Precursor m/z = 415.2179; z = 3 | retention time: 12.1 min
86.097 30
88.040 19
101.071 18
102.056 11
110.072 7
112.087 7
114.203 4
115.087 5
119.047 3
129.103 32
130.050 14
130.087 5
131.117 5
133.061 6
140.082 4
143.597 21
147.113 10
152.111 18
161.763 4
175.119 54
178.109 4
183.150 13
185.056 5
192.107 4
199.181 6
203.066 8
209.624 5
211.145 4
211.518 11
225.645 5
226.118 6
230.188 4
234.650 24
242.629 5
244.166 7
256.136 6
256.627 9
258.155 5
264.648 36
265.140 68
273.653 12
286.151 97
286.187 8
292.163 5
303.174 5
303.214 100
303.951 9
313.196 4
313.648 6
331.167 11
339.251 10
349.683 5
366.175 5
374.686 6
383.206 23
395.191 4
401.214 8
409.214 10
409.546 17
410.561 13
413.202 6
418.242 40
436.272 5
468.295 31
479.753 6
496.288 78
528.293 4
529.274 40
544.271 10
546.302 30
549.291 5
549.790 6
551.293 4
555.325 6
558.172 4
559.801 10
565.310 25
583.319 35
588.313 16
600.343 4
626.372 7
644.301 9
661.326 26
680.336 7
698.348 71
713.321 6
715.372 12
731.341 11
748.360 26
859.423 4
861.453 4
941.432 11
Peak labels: 175.119 = y1; 303.214 = y2; 152.111 = y2^2; 418.242 = y3; 209.624 = y3^2; 546.302 = y4; 273.653 = y4^2; 661.326 = y5; 331.167 = y5^2; 748.360 = y6; 374.686 = y6^2; 479.753 = y8^2; 130.050 = b1; 286.151 = b2; 383.206 = b3; 192.107 = b3^2; 496.288 = b4; 583.319 = b5; 292.163 = b5^2; 698.348 = b6; 941.432 = b8; 286.187 = y2-NH3; 143.597 = y2-NH3^2; 401.214 = y3-NH3; 528.293 = y4-H2O; 529.274 = y4-NH3; 264.648 = y4-H2O^2; 265.140 = y4-NH3^2; 644.301 = y5-NH3; 549.291 = y9-NH3^2; 366.175 = b3-NH3; 565.310 = b5-H2O; 680.336 = b6-H2O; 102.056 = a1; 258.155 = a2; 468.295 = a4; 555.325 = a5; 409.214 = precursor-H2O^3; 409.546 = precursor-NH3^3; 183.150 = internal PL-CO; 185.056 = internal SD-H2O; 203.066 = internal SD; 211.145 = internal PL; 413.202 = internal PLSD; 86.097 = immonium L/I; 88.040 = immonium D; 101.071 = immonium Q; 112.087 = immonium R-NH3; 549.790 = y9-NH3^2 13C
Rank 1: [+42.0106]-SRPLSDQDKR
Assignment confidence: confident
Mods: acetylation on the N-terminus
Chemical formula: C50H86N18O19
Calculated monoisotopic mass: 1242.6317 Da
Error: +0.2 ppm
Share of listed intensity explained: 77%
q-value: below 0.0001
Species: Mus musculus

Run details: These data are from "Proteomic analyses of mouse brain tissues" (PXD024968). Sample from Mus musculus. The peptides come from proteins digested with trypsin. Acquisition: HCD on Q Exactive HF.